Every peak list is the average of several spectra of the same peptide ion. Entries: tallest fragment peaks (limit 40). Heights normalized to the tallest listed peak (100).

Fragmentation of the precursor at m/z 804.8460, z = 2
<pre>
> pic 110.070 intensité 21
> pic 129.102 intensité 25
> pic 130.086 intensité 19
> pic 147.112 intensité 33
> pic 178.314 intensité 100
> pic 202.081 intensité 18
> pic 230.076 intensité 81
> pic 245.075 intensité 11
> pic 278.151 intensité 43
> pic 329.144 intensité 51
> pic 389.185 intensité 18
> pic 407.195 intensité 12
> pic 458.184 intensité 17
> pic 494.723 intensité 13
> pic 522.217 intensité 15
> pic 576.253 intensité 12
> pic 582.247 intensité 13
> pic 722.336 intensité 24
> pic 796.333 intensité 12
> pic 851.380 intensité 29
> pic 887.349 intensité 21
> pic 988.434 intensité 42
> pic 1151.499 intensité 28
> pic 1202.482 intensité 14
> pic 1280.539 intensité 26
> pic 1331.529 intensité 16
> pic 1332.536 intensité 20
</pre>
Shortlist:
1) NDVEYHESIDEMK (prob. 0.99)
Formula: C67H101N17O27S | Calculated monoisotopic mass: 1607.6774 Da | Intensity explained: 85% | Backbone bonds with an ion: 10 of 12 | From protein: Bacterioferritin (bfr, P0ABD3) | Residues: 41-53 | Taxon: Escherichia coli | Order not fixed by the main ion series: N1-D2, S8-I9
Peak labels: 110.070 [immonium H], 129.102 [y(1)-H2O+], 130.086 [y(1)-NH3+], 147.112 [y(1)+], 202.081 [a(2)+], 230.076 [b(2)+], 245.075 [DE internal], 278.151 [y(2)+], 329.144 [b(3)+], 389.185 [y(3)-H2O+], 407.195 [y(3)+], 458.184 [b(4)+], 494.723 [y(8)++], 522.217 [y(4)+], 576.253 [y(9)++], 722.336 [y(6)+], 796.333 [precursor-NH3++], 851.380 [y(7)+], 887.349 [b(7)+], 988.434 [y(8)+], 1151.499 [y(9)+], 1202.482 [b(10)+], 1280.539 [y(10)+], 1331.529 [b(11)+], 1332.536 [b(11)+ iso1]

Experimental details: Taxon: Escherichia coli. Peptide fragmentation: HCD.